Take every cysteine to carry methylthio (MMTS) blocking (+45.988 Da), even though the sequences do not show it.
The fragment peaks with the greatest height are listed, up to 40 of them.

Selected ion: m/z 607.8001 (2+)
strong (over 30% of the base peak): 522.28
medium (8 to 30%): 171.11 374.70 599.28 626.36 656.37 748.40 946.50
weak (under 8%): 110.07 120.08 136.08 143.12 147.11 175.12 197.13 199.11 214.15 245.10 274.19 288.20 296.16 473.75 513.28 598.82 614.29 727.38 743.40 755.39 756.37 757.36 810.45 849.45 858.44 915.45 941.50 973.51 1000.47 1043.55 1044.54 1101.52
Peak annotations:
175.12 → y1
274.19 → y2
656.37 → y6
743.40 → y7
915.45 → y9
1101.52 → y11
171.11 → b2
143.12 → a2
Candidate: LGEGDSPLGDVR, good, 90%
Precursor error: -6.8 ppm
Intensity explained: 17%
Bond coverage: 7 of 11
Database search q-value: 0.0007
Neutral mass: 1213.586 Da
Order not shown by the fragments: G4-D5, P7-D10
Apparently also in the isolation window: AVPPTPAYELR [z=2] - y2 288.20, y6 748.40, y7 849.45, y8 946.50, y9 1043.55

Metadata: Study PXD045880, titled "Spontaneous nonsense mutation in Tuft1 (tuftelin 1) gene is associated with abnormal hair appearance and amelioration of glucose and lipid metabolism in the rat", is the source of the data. The biological source of the sample is Rattus norvegicus. Sample conditions: strain: BXH6 recombinant inbred; material: liver; genotype: Tuft1 nonsense mutant. Proteolytic enzyme: trypsin. Fragmentation by HCD; spectra measured on Orbitrap Exploris 480.